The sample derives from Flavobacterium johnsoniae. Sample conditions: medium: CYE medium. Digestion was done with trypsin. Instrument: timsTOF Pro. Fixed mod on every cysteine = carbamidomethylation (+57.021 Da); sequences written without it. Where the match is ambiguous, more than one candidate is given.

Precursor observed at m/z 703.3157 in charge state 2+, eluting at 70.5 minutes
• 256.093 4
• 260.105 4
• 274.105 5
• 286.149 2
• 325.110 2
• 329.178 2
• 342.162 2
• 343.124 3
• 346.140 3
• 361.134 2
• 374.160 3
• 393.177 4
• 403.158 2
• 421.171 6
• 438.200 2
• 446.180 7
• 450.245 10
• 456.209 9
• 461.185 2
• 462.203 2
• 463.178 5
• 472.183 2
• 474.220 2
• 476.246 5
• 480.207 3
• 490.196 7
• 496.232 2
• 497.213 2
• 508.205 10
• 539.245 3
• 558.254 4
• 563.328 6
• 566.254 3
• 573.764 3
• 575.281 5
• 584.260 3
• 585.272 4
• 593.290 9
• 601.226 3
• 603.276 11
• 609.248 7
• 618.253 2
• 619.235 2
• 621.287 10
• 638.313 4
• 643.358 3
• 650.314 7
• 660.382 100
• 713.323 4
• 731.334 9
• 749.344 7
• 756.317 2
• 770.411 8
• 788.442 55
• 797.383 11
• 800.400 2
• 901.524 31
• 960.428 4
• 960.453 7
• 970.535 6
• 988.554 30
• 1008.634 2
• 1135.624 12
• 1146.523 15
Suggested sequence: MQWYFGPADYK
Reliability: 0.99
Modified residues: none | Chemical formula: C68H88N14O17S | Precursor error: -0.3 ppm | Bonds covered: 6 of 10 | Protein's organism: Flavobacterium johnsoniae | Neutral mass: 1404.617 Da
What each peak is: 1146.523: y9 | 797.383: y7 | 593.290: y5 | 609.248: b4 | 650.314: y6 | 960.453: y8 | 446.180: b3 | 575.281: y5-H2O | 260.105: b2 | 573.764: y9^2 | 756.317: b5 | 496.232: y4